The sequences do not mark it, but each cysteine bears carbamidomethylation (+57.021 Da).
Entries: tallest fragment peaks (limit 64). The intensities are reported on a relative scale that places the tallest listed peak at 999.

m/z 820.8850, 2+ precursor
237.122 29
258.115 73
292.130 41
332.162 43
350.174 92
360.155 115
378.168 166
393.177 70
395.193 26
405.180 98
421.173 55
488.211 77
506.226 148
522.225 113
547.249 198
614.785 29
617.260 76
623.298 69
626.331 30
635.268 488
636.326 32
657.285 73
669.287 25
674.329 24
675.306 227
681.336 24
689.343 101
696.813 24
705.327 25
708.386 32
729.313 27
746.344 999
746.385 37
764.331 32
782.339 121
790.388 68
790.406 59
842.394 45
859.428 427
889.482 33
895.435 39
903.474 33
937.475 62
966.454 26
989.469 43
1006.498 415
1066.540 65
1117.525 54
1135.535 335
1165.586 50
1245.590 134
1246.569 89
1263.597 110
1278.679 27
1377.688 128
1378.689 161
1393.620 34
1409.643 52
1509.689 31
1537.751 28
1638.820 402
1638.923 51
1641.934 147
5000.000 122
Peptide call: [+42.0106]-ATYQEFIAQNEER [almost certain]
PTMs: acetylation on the N-terminus | Chemical formula: C71H105N19O26 | Theoretical neutral mass: 1639.7478 Da | Cleavages seen: 7 of 12 | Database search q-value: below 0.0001 | Measured neutral mass: 1639.755 Da | Order not shown by the fragments: A1-Y3, N10-R13
Ion assignments: 746.344 = y6; 635.268 = b5; 859.428 = y7; 1006.498 = y8; 1135.535 = y9; 675.306 = y5; 547.249 = y4; 378.168 = b3; 506.226 = b4; 1245.590 = y10-H2O; 782.339 = b6; 360.155 = b3-H2O; 1263.597 = y10; 405.180 = int. QEF; 350.174 = a3; 1246.569 = y10-NH3; 488.211 = b4-H2O; 617.260 = b5-H2O; 393.177 = int. TYQ; 623.298 = y10-H2O++; 421.173 = int. YQE; 1117.525 = y9-H2O; 1409.643 = y11-NH3; 842.394 = y7-NH3; 989.469 = y8-NH3; 292.130 = int. YQ; 764.331 = b6-H2O; 1509.689 = y12-H2O; 729.313 = y6-NH3; 966.454 = b8; 705.327 = y11-NH3++

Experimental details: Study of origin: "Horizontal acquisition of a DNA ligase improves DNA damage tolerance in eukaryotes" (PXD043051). Taxon: Adineta vaga. Experimental condition: material: whole animal soluble protein extract. The protein sample was treated with trypsin for digestion. The measurements were made on timsTOF Pro.